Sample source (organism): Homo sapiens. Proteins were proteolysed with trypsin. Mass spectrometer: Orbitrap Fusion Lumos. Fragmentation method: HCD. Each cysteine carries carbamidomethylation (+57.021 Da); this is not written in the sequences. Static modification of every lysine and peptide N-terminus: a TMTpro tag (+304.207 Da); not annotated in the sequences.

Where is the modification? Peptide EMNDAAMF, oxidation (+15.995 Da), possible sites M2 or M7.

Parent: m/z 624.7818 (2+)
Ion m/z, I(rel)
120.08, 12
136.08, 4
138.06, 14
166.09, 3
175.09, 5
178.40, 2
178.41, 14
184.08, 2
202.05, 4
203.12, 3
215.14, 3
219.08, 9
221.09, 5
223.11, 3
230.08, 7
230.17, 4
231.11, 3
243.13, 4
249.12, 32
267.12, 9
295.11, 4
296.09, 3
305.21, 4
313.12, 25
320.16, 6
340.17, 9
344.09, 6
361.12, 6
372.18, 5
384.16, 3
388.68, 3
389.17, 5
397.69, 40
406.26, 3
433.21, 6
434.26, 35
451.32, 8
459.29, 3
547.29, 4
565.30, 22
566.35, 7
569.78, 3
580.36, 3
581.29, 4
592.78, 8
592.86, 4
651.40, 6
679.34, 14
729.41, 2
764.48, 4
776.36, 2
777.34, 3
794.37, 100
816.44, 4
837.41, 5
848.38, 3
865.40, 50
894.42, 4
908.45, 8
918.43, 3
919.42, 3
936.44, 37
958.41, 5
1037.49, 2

Ion(s) b4 at 794.37, b5 at 865.40 and b6 at 936.44: match for M7, no match for M2. The site of modification is M7; the peptide is EMNDAAM(ox)F.

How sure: 99%
Assigned peaks: 120.08 [immonium F]; 166.09 [y1]; 219.08 [internal AM(ox)]; 230.08 [internal ND]; 249.12 [y2-CH4SO]; 295.11 [y2-H2O]; 305.21 [tag ion]; 313.12 [y2]; 320.16 [y3-CH4SO]; 361.12 [internal MND]; 384.16 [y3]; 406.26 [a1]; 434.26 [b1]; 547.29 [b2-H2O]; 565.30 [b2]; 592.78 [prec-CH4SO^2]; 679.34 [b3]; 776.36 [b4-H2O]; 777.34 [b4-NH3]; 794.37 [b4]; 837.41 [a5]; 848.38 [b5-NH3]; 865.40 [b5]; 908.45 [a6]; 918.43 [b6-H2O]; 919.42 [b6-NH3]; 936.44 [b6]